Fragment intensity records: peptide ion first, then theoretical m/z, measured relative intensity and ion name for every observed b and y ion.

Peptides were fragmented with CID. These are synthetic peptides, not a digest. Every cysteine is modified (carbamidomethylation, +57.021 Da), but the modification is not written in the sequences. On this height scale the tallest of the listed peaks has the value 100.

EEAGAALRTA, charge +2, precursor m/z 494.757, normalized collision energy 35
> 191.103 3.0 [y2]
> 259.092 3.0 [b2]
> 301.685 1.0 [y6++]
> 330.130 4.0 [b3]
> 347.204 13.0 [y3]
> 365.714 13.0 [y8++]
> 387.151 2.0 [b4]
> 399.709 2.0 [b8++]
> 430.235 4.0 [y9++]
> 450.233 100.0 [b9++]
> 458.188 14.0 [b5]
> 460.288 29.0 [y4]
> 529.225 5.0 [b6]
> 531.325 27.0 [y5]
> 602.362 4.0 [y6]
> 642.309 4.0 [b7]
> 659.383 12.0 [y7]
> 730.421 9.0 [y8]
> 798.410 4.0 [b8]
> 859.463 1.0 [y9]
> 899.458 2.0 [b9]

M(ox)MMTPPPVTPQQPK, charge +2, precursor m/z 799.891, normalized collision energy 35
> 244.166 2.0 [y2]
> 279.083 6.0 [b2]
> 410.124 5.0 [b3]
> 447.756 1.0 [y8++]
> 496.282 2.0 [y9++]
> 500.283 1.0 [y4]
> 511.171 24.0 [b4]
> 544.809 17.0 [y10++]
> 595.332 2.0 [y11++]
> 597.336 14.0 [y5]
> 608.224 2.0 [b5]
> 660.853 1.0 [y12++]
> 698.383 10.0 [y6]
> 705.277 1.0 [b6]
> 894.504 3.0 [y8]
> 901.398 5.0 [b8]
> 991.557 10.0 [y9]
> 1002.446 10.0 [b9]
> 1088.610 100.0 [y10]
> 1189.658 8.0 [y11]
> 1227.557 1.0 [b11]
> 1320.698 4.0 [y12]
> 1355.616 6.0 [b12]
> 1452.668 1.0 [b13]

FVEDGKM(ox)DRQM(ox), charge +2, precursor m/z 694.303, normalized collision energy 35
> 247.144 22.2 [b2]
> 376.187 11.1 [b3]
> 449.199 33.3 [y7++]
> 450.213 44.4 [y3]
> 491.214 44.4 [b4]
> 506.713 44.4 [y8++]
> 565.240 22.2 [y4]
> 571.234 77.8 [y9++]
> 611.780 44.4 [b10++]
> 620.768 22.2 [y10++]
> 676.330 66.7 [b6]
> 712.275 44.4 [y5]
> 840.370 11.1 [y6]
> 897.392 100.0 [y7]
> 938.392 33.3 [b8]
> 1012.419 33.3 [y8]
> 1141.461 33.3 [y9]

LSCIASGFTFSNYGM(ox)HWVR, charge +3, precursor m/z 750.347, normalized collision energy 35
> 274.187 1.0 [y2]
> 361.154 6.0 [b3]
> 474.238 4.0 [b4]
> 545.275 4.0 [b5]
> 583.264 1.0 [y9++]
> 597.326 1.0 [y4]
> 632.307 2.0 [b6]
> 656.798 2.0 [y10++]
> 689.329 1.0 [b7]
> 707.322 8.0 [y11++]
> 780.856 6.0 [y12++]
> 801.382 1.0 [y6]
> 809.367 30.0 [y13++]
> 852.883 48.0 [y14++]
> 888.402 100.0 [y15++]
> 944.944 47.0 [y16++]
> 1024.959 38.0 [y17++]
> 1068.475 14.0 [y18++]

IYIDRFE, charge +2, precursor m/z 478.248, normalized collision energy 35
> 277.155 37.0 [b2]
> 295.129 1.0 [y2]
> 340.174 1.0 [y5++]
> 390.239 6.0 [b3]
> 421.706 3.0 [y6++]
> 451.230 2.0 [y3]
> 566.257 17.0 [y4]
> 661.367 2.0 [b5]
> 679.341 100.0 [y5]
> 808.435 3.0 [b6]
> 842.404 7.0 [y6]

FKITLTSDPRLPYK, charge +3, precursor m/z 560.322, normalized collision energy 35
> 276.171 3.0 [b2]
> 387.237 100.0 [y6++]
> 389.255 2.0 [b3]
> 538.790 1.0 [y9++]
> 595.332 2.0 [y10++]
> 645.856 6.0 [y11++]
> 702.398 28.0 [y12++]
> 766.927 2.0 [b13++]
> 773.467 3.0 [y6]
> 888.494 2.0 [y7]
> 906.493 30.0 [b8]

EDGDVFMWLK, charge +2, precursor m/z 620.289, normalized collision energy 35
> 245.077 2.0 [b2]
> 260.197 8.0 [y2]
> 302.098 16.0 [b3]
> 417.125 2.0 [b4]
> 446.276 29.0 [y3]
> 498.255 37.0 [y8++]
> 516.194 7.0 [b5]
> 555.768 2.0 [y9++]
> 577.317 48.0 [y4]
> 663.262 3.0 [b6]
> 724.385 100.0 [y5]
> 794.303 3.0 [b7]
> 823.453 18.0 [y6]
> 938.480 2.0 [y7]
> 980.382 2.0 [b8]
> 995.502 8.0 [y8]
> 1093.466 4.0 [b9]
> 1110.529 1.0 [y9]

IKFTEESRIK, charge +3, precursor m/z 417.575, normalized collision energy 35
> 130.602 1.0 [y2++]
> 242.186 6.0 [b2]
> 252.169 8.0 [y4++]
> 316.690 4.0 [y5++]
> 374.697 3.0 [b6++]
> 381.211 2.0 [y6++]
> 389.255 2.0 [b3]
> 431.735 6.0 [y7++]
> 496.264 7.0 [b8++]
> 503.330 3.0 [y4]
> 505.269 100.0 [y8++]
> 552.806 3.0 [b9++]
> 569.317 41.0 [y9++]
> 619.345 2.0 [b5]
> 632.373 2.0 [y5]
> 748.388 1.0 [b6]
> 761.415 2.0 [y6]

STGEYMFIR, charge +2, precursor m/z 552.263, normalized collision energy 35
> 175.119 5.0 [y1]
> 189.087 16.0 [b2]
> 246.108 1.0 [b3]
> 288.203 14.0 [y2]
> 375.151 19.0 [b4]
> 435.271 30.0 [y3]
> 458.223 7.0 [y7++]
> 508.747 8.0 [y8++]
> 538.214 11.0 [b5]
> 566.312 32.0 [y4]
> 669.255 11.0 [b6]
> 729.375 64.0 [y5]
> 816.323 6.0 [b7]
> 858.418 9.0 [y6]
> 915.439 100.0 [y7]
> 929.407 9.0 [b8]

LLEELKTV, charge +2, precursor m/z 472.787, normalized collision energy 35
> 219.134 15.0 [y2]
> 227.175 47.0 [b2]
> 230.660 2.0 [y4++]
> 347.229 11.0 [y3]
> 356.218 25.0 [b3]
> 359.703 4.0 [y6++]
> 363.723 1.0 [b6++]
> 414.247 8.0 [b7++]
> 416.245 4.0 [y7++]
> 460.313 11.0 [y4]
> 485.261 6.0 [b4]
> 589.356 18.0 [y5]
> 598.345 15.0 [b5]
> 718.398 100.0 [y6]
> 726.440 17.0 [b6]
> 827.487 14.0 [b7]
> 831.482 5.0 [y7]

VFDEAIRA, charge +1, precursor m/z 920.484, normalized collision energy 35
> 359.240 4.0 [y3]
> 362.171 3.0 [b3]
> 430.277 20.0 [y4]
> 491.214 3.0 [b4]
> 559.320 100.0 [y5]
> 562.251 7.0 [b5]
> 674.347 9.0 [y6]
> 675.335 6.0 [b6]
> 821.415 2.0 [y7]
> 831.436 42.0 [b7]

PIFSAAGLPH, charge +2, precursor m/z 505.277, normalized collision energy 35
> 156.077 21.5 [y1]
> 211.144 27.9 [b2]
> 253.130 29.1 [y2]
> 283.158 2.5 [y6++]
> 326.674 3.8 [y7++]
> 358.213 16.5 [b3]
> 366.214 3.8 [y3]
> 400.208 6.3 [y8++]
> 423.235 27.9 [y4]
> 445.245 39.2 [b4]
> 456.751 6.3 [y9++]
> 494.272 74.7 [y5]
> 516.282 15.2 [b5]
> 565.309 25.3 [y6]
> 587.319 32.9 [b6]
> 644.340 29.1 [b7]
> 652.341 100.0 [y7]
> 757.424 12.7 [b8]
> 799.410 86.1 [y8]
> 854.477 19.0 [b9]
> 912.494 3.8 [y9]

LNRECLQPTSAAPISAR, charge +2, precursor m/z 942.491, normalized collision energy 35
> 333.188 2.1 [y3]
> 384.235 5.4 [b3]
> 386.719 1.1 [y8++]
> 446.272 1.1 [y4]
> 485.769 4.3 [y10++]
> 513.278 17.2 [b4]
> 543.325 21.5 [y5]
> 549.799 1.1 [y11++]
> 614.362 11.8 [y6]
> 635.814 2.1 [b11++]
> 671.333 3.2 [b12++]
> 673.309 5.4 [b5]
> 685.399 9.7 [y7]
> 686.356 3.2 [y13++]
> 719.859 1.1 [b13++]
> 750.877 3.2 [y14++]
> 772.431 11.8 [y8]
> 776.401 2.1 [b14++]
> 786.393 10.8 [b6]
> 819.917 2.1 [b15++]
> 828.928 20.4 [y15++]
> 855.436 3.2 [b16++]
> 873.479 4.3 [y9]
> 885.949 5.4 [y16++]
> 914.451 46.2 [b7]
> 970.532 100.0 [y10]
> 1011.504 2.1 [b8]
> 1098.590 22.6 [y11]
> 1112.552 4.3 [b9]
> 1199.584 3.2 [b10]
> 1211.674 14.0 [y12]
> 1270.621 14.0 [b11]
> 1341.658 41.9 [b12]
> 1371.705 21.5 [y13]
> 1500.748 15.1 [y14]
> 1551.795 7.5 [b14]
> 1638.827 2.1 [b15]
> 1709.864 16.1 [b16]